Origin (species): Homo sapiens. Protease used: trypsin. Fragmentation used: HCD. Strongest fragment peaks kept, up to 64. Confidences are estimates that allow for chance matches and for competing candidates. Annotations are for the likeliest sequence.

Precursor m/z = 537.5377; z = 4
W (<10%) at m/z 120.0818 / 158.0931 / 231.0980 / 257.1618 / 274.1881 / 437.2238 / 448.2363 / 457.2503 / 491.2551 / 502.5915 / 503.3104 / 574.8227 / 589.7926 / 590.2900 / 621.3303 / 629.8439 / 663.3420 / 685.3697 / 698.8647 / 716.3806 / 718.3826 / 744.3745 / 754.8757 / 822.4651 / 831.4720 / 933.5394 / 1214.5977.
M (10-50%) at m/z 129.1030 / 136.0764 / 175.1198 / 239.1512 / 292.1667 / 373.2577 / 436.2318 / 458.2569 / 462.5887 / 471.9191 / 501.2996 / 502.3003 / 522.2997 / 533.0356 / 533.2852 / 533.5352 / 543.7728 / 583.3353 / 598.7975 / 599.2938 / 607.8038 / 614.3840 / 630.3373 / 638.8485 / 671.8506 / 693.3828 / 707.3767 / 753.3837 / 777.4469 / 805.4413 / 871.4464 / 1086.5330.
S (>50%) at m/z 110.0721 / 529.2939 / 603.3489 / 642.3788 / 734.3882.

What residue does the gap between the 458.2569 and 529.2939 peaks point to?
Difference 71.0370, in line with alanine (A) (residue mass 71.0371).

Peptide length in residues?
Residue count: 18.

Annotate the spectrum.
- 603.3489: y5
- 529.2939: b5
- 642.3788: b6
- 734.3882: y6
- 110.0721: immonium H
- 599.2938: y10-NH3++
- 136.0764: immonium Y
- 805.4413: b7
- 707.3767: b12++
- 671.8506: y11++
- 502.3003: y4
- 614.3840: a6
- 598.7975: y10-H2O++
- 533.2852: p-NH3++++
- 533.5352: p-NH3++++ isotope
- 436.2318: y7++
- 638.8485: b11++
- 175.1198: y1
- 753.3837: y12++
- 501.2996: a5
- 871.4464: y7
- 373.2577: y3
- 471.9191: b12+++
- 533.0356: p-H2O++++
- 777.4469: a7
- 458.2569: b4
- 607.8038: y10++
- 1086.5330: y9
- 543.7728: y9++
- 239.1512: b2-NH3
- 292.1667: internal-YK
- 522.2997: b9-H2O++
- 630.3373: b11-NH3++
- 629.8439: b11-H2O++
- 257.1618: y2-NH3
- 698.8647: b12-NH3++
- 933.5394: b8
- 502.5915: y12+++
- 274.1881: y2
- 716.3806: y6-H2O
- 1214.5977: y10
- 574.8227: b10++
- 491.2551: y8-H2O++
- 663.3420: y11-NH3++
- 231.0980: internal-TE
- 744.3745: y12-H2O++
- 158.0931: y1-NH3
- 448.2363: y11+++

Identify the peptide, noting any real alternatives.
1) VRAMAIYKQSQHMTEVVR (confidence 99%)

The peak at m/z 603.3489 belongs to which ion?
m/z: 603.3489 | Ion: y5 | Description: the last 5 residues (TEVVR), charge 1+